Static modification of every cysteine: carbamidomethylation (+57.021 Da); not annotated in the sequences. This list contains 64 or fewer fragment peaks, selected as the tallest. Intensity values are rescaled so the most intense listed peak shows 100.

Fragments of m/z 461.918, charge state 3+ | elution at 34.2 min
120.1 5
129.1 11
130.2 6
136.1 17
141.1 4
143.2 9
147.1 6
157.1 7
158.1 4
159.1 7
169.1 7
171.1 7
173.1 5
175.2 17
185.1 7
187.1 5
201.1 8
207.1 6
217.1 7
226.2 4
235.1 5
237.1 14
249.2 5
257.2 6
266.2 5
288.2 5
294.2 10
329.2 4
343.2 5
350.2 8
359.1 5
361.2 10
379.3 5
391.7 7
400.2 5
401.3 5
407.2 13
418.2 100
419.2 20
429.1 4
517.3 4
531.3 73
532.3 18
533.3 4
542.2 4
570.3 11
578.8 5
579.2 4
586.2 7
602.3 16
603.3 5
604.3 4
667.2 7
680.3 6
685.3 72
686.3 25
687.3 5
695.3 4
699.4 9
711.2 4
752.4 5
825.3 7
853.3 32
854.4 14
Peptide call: VHGIYDPAIGSVR, almost certain
Theoretical neutral mass: 1382.7306 Da
What each peak is:
136.1 immonium Y
157.1 y1-H2O
175.2 y1
237.1 b2
294.2 b3
350.2 y7(2+)
361.2 y3
391.7 b7(2+)
400.2 y4-H2O
407.2 b4
418.2 y4
419.2 y4 isotope
531.3 y5
532.3 y5 isotope
570.3 b5
602.3 y6
603.3 y6 isotope
685.3 b6
686.3 b6 isotope
699.4 y7
853.3 b8
854.4 b8 isotope

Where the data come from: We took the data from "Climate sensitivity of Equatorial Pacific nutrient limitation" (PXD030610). Experimental condition: organism: marine plankton community; material: filtered near-surface seawater particles. Protease: trypsin. The peptides were measured on Orbitrap Fusion. Fragment m/z values are accurate only to about 0.5.